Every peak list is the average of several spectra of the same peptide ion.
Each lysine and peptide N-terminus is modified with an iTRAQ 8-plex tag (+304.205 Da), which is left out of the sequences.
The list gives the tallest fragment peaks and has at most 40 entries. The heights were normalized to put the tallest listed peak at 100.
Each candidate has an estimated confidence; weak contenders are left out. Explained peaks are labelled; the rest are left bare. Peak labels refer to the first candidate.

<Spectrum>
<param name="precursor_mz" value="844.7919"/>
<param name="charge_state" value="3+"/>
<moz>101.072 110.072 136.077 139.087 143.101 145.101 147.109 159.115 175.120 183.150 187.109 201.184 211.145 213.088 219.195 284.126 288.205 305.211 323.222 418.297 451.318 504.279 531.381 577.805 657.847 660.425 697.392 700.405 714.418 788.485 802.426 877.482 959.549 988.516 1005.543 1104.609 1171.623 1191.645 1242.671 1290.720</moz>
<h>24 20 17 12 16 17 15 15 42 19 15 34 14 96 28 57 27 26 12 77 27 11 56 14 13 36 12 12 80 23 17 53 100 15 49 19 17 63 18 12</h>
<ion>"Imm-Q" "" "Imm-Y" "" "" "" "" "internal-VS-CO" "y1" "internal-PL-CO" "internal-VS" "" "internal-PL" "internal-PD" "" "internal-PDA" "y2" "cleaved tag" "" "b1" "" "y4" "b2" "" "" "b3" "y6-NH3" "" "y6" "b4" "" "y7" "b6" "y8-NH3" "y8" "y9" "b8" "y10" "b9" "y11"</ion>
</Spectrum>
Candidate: LIEQGNPDAVSVQYPLSELR
Match probability: 99%
Elemental formula: C105[13C]7H182N29[15N]O36
Calculated mass: 2531.3538 Da
Matched intensity: 81%
Cleavages seen: 15 of 19
From protein: Inner membrane protein YejM (yejM, P0AD27)
Protein positions: 233-252
Organism: Escherichia coli
Residues the ladder does not order: G5-N6, P7-D8, P15-L16, S17-E18

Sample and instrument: Species of origin: Escherichia coli. The spectra were recorded with HCD fragmentation.